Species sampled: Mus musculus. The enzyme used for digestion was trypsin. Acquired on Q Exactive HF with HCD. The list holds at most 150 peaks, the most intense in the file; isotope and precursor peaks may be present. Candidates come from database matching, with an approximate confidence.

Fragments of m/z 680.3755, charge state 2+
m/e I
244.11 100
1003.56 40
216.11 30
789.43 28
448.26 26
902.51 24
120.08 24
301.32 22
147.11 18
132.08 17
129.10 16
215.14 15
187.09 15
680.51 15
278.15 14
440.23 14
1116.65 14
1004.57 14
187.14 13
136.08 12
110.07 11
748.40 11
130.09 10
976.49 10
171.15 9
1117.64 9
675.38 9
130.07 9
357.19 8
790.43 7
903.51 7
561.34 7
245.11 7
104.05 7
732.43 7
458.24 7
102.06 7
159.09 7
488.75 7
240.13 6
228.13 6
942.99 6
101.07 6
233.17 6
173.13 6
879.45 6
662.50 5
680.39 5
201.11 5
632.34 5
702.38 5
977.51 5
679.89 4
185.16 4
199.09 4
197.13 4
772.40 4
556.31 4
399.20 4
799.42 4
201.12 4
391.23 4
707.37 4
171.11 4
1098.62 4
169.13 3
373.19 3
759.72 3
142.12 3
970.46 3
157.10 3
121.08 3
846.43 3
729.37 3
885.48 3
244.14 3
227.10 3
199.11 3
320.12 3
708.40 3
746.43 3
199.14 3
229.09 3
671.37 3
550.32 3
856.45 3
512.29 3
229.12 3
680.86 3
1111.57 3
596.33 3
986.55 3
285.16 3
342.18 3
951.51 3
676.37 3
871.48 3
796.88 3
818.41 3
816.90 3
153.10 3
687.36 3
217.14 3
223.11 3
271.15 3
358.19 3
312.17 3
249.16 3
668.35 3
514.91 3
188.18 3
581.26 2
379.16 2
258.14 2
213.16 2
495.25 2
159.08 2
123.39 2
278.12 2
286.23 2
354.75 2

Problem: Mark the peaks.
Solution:
147.11 → y1
278.15 → y2
391.23 → y3
448.26 → y4
561.34 → y5
675.38 → y6
789.43 → y7
902.51 → y8
1003.56 → y9
1116.65 → y10
244.11 → b2
357.19 → b3
458.24 → b4
799.42 → b7
129.10 → y1-18
130.09 → y1-17
772.40 → y7-17
885.48 → y8-17
1098.62 → y10-18
550.32 → y10-17^2
440.23 → b4-18
668.35 → b6-17
951.51 → b9-18
216.11 → a2
671.37 → prec-18^2
171.11 → int(IG)
187.14 → int(LT-28)
197.13 → int(LT-18)
215.14 → int(LT)
228.13 → int(IN)
229.09 → int(NN)
342.18 → int(INN)
399.20 → int(NNIG)
104.05 → imm M
159.09 → imm W
245.11 → b2 isotope
358.19 → b3 isotope
790.43 → y7 isotope
903.51 → y8 isotope
1004.57 → y9 isotope

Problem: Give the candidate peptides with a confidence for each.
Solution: GWLTINNIGIMK (prob. 99%)

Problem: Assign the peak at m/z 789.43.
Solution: Assignment for m/z 789.43: y7, i.e. the last 7 residues (NNIGIMK), charge 1+.

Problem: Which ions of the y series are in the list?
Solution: y1, y2, y3, y4, y5, y6, y7, y8, y9 and y10.

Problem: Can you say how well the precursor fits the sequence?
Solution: A theoretical m/z of 680.3763 puts the error at -1.2 ppm.